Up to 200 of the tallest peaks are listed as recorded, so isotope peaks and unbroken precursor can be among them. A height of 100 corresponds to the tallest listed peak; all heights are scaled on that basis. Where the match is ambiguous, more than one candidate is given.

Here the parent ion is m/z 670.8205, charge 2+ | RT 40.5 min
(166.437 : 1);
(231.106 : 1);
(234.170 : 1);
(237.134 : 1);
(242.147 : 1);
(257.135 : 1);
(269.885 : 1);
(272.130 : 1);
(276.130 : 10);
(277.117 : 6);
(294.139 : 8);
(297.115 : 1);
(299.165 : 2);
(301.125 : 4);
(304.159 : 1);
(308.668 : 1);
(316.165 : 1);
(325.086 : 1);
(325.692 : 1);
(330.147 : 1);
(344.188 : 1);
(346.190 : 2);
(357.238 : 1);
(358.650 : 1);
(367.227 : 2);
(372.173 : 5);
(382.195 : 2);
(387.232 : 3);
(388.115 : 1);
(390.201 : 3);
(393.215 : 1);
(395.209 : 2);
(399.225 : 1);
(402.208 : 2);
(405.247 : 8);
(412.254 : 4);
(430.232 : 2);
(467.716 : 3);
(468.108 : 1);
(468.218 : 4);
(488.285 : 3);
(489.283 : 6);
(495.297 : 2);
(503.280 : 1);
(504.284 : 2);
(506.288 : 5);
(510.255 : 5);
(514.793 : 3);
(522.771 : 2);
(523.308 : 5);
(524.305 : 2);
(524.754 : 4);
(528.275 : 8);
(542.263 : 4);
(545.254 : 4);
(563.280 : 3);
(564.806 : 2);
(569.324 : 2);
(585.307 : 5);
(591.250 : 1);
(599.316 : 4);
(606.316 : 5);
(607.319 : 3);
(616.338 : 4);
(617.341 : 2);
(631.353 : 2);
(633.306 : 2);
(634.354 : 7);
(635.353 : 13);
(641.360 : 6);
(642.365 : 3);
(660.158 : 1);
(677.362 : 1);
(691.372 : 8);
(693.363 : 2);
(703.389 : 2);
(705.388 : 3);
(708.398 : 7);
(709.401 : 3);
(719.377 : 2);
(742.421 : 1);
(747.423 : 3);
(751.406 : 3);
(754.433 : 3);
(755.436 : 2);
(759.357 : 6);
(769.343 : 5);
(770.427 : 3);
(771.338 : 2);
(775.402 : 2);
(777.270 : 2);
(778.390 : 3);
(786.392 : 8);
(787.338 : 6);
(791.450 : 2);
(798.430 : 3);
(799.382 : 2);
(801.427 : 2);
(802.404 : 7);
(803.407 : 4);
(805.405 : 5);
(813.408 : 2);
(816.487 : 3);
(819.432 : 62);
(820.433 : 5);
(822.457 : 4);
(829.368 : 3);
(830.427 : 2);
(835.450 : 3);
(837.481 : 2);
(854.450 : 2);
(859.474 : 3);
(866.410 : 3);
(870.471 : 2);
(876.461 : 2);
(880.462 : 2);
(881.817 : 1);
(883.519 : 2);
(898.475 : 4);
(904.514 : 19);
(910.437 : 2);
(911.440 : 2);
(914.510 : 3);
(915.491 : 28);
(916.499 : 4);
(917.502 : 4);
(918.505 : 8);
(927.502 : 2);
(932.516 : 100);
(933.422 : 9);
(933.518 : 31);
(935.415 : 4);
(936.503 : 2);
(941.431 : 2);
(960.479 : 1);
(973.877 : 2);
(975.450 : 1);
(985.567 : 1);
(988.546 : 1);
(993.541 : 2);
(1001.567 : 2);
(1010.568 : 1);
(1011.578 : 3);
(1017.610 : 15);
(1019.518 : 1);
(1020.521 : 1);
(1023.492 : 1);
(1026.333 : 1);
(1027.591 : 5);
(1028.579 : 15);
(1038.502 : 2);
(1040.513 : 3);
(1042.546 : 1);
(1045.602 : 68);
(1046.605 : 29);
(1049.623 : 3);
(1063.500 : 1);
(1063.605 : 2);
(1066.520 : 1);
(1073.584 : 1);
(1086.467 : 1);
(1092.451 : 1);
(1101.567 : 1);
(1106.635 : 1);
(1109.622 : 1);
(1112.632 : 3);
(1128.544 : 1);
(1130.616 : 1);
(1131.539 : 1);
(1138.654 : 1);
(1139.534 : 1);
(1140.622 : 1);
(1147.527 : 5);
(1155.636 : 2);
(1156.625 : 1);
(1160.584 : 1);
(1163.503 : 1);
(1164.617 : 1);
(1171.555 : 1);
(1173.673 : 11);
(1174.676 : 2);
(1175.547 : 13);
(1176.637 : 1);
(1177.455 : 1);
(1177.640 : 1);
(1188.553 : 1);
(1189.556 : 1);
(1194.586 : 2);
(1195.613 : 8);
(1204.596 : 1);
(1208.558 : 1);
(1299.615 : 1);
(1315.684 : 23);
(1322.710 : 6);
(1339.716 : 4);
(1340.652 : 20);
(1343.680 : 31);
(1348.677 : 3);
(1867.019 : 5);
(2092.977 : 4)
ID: HYVYSHFLQF
Estimated confidence: 90%
Alternatives: -
Mods: none; Formula: C67H85N15O15; Theoretical neutral mass: 1339.6350 Da; Matched intensity: 9%; Cleavages seen: 8 of 9; Protein match: Delta(14)-sterol reductase LBR (LBR, Q14739); Precursor neutral mass: 1339.626 Da; Residues the ladder does not order: H1-Y2
Identified fragments:
276.130,y2-H2O
277.117,y2-NH3
294.139,y2
301.125,b2
346.190,y5^2+
382.195,b3-H2O
390.201,y3-NH3
467.716,b7^2+
545.254,b4-H2O
563.280,b4
691.372,y5
759.357,a6
769.343,b6-H2O
778.390,y6
787.338,b6
941.431,y7
1023.492,y8-NH3
1040.513,y8
1175.547,b9
Probably mixed in: KYITQGQLLQF [z=2] - b3 405.247, b4 506.288, b5 634.354, y6 705.388, b7 819.432, b8 932.516, b9 1045.602

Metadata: Species of origin: Homo sapiens. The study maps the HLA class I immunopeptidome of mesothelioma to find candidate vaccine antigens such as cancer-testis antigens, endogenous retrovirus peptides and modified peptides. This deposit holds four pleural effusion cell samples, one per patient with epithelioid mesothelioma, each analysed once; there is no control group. Conditions of this sample: material: pleural effusion cells; clinical group: epithelioid malignant pleural mesothelioma; extract: HLA class I peptides (W6/32 immunoprecipitation). Prep note: protease digestion skipped. For these measurements the instrument was Bruker Daltonics timsTOF series.